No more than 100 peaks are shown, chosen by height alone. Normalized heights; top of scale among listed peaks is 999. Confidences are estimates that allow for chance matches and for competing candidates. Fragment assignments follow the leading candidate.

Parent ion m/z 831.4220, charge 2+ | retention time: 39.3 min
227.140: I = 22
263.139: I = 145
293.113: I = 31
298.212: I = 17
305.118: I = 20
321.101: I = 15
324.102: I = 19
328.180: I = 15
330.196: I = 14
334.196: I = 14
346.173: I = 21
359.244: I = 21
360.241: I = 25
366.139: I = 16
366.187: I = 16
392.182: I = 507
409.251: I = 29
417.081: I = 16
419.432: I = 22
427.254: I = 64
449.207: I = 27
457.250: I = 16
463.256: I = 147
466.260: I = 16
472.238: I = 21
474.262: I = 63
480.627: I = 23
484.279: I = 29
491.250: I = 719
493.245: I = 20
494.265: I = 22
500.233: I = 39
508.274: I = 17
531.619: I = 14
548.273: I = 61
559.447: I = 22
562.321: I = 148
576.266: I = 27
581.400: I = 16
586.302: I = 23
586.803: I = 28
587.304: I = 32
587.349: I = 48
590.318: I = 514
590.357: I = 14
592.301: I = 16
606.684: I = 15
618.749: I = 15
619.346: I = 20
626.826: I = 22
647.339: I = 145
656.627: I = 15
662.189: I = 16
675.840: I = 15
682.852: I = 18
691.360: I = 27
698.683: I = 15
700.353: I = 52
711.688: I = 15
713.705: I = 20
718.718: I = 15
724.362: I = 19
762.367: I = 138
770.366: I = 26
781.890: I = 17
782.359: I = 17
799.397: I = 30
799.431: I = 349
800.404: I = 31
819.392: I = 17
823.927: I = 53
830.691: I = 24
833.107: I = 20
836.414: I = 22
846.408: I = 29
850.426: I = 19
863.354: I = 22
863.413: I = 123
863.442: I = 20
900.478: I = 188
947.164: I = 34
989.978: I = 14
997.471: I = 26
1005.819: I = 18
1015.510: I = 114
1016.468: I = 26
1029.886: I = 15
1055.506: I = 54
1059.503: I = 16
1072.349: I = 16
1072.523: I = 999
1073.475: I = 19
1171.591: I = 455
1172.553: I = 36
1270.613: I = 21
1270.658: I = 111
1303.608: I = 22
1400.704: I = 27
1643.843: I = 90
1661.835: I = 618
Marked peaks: y3 at 359.244 | y4 at 474.262 | y5 at 587.349 | y7 at 799.431 | y8 at 900.478 | y9 at 1015.510 | y10 at 1072.523 | y11 at 1171.591 | y11++ at 586.302 | y12 at 1270.658 | y13++ at 700.353 | y14++ at 781.890 | b2 at 263.139 | b3 at 392.182 | b4 at 491.250 | b5 at 590.318 | b6 at 647.339 | b7 at 762.367 | b8 at 863.413 | b12 at 1303.608 | y10-NH3 at 1055.506 | y12-H2O++ at 626.826 | y13-H2O++ at 691.360 | a4 at 463.256 | a5 at 562.321 | a6 at 619.346 | precursor at 1661.835 | internal-YE at 293.113 | y11++ isotope at 586.803 | y11++ 2nd isotope at 587.304
Top hit: VYEVVGDTPDLDIAR [almost certain]
PTMs: none | Elemental formula: C73H116N18O26 | Precursor error: -0.8 ppm | Matched intensity: 78% | Cleavages seen: 11 of 14 | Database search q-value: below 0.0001 | Species: Caulobacter vibrioides | Observed mass: 1660.829 Da | Residues the ladder does not order: P9-D10, I13-R15

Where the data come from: Origin (species): Caulobacter vibrioides NA1000. Experimental condition: strain: NA1000; medium: PYE. The peptides come from proteins digested with trypsin. These spectra were measured on timsTOF Pro.